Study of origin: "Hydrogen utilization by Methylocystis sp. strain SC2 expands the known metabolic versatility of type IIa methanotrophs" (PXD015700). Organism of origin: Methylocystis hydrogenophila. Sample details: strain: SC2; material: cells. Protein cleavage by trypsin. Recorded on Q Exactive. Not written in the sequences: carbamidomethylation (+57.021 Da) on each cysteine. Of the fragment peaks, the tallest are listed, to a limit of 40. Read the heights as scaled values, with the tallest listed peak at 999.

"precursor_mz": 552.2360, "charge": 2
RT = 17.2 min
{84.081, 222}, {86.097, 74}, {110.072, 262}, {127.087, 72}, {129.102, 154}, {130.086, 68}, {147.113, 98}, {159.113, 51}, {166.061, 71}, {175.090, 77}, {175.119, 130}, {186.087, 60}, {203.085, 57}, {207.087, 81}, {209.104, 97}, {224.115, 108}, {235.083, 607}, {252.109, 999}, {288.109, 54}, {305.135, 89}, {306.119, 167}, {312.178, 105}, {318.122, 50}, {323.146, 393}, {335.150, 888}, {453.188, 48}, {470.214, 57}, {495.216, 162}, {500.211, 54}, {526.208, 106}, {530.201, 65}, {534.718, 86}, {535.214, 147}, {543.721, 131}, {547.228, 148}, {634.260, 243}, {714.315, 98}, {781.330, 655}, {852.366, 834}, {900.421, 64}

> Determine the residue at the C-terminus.
Arginine, symbol R.

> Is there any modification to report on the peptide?
Yes, this peptide has deamidation on N7.

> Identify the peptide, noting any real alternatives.
1) NHAFSPN[Deamidated]CR (prob. 99%)

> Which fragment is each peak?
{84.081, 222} [?], {86.097, 74} [?], {110.072, 262} [imm H], {127.087, 72} [?], {129.102, 154} [?], {130.086, 68} [?], {147.113, 98} [?], {159.113, 51} [?], {166.061, 71} [?], {175.090, 77} [?], {175.119, 130} [y1+], {186.087, 60} [?], {203.085, 57} [?], {207.087, 81} [?], {209.104, 97} [internal HA], {224.115, 108} [a2+], {235.083, 607} [b2-NH3+], {252.109, 999} [b2+], {288.109, 54} [?], {305.135, 89} [b3-H2O+], {306.119, 167} [b3-NH3+], {312.178, 105} [?], {318.122, 50} [y2-NH3+], {323.146, 393} [b3+], {335.150, 888} [y2+], {453.188, 48} [b4-NH3+], {470.214, 57} [b4+], {495.216, 162} [y8++], {500.211, 54} [?], {526.208, 106} [?], {530.201, 65} [y4-NH3+], {534.718, 86} [?], {535.214, 147} [?], {543.721, 131} [parent-NH3++], {547.228, 148} [y4+], {634.260, 243} [y5+], {714.315, 98} [?], {781.330, 655} [y6+], {852.366, 834} [y7+], {900.421, 64} [?]

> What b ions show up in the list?
b2, b3 and b4.

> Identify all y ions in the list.
y1, y2, y4, y5, y6, y7 and y8.

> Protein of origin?
Uncharacterized protein (LMG27198_20050, A0A9W6GTY1, Methylocystis echinoides), residues 138 to 146 (not unique: other genes encoding it, 2).

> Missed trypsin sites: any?
No site was missed.